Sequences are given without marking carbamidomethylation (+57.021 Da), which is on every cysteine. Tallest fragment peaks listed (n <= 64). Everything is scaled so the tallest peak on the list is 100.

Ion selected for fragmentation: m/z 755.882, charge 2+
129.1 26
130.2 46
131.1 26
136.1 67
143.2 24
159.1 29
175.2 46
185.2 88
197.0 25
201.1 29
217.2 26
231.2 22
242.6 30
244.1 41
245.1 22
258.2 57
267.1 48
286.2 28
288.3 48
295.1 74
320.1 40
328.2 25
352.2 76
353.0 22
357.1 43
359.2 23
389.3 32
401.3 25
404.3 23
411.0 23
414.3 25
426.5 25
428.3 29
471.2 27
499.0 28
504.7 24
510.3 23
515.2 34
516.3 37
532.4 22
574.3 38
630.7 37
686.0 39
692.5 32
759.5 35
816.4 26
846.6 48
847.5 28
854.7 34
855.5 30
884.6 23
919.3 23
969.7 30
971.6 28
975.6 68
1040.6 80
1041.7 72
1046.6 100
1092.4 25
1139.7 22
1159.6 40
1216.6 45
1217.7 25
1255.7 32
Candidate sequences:
  M(ox)FGLAESGLAETLR	0.99
PTMs: oxidation on M1; Calculated monoisotopic mass: 1509.7497 Da; Explained intensity: 30%; Bonds covered: 9 of 13; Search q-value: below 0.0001; Protein's organism: Mycolicibacterium smegmatis; Precursor neutral mass: 1509.749 Da; Residues whose order the peaks leave open: M1-F2, G8-E11
Identified fragments: y1+ = 175.2; y2+ = 288.3; y3+ = 389.3; y7+ = 759.5; y8+ = 846.6; y9+ = 975.6; y10+ = 1046.6; y11+ = 1159.6; y12+ = 1216.6; b2+ = 295.1; b3+ = 352.2; a2+ = 267.1; y8+ 13C = 847.5; y12+ 13C = 1217.7

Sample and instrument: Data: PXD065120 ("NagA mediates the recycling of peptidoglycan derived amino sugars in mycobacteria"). Organism: Mycolicibacterium smegmatis. Sample details: material: whole cells; medium: Middlebrook 7H9; time: mid-exponential phase (OD600 0.8); genotype: wild type. Proteolysis was carried out with trypsin. Data were collected on Orbitrap Fusion. Fragment tolerance: 0.5 m/z.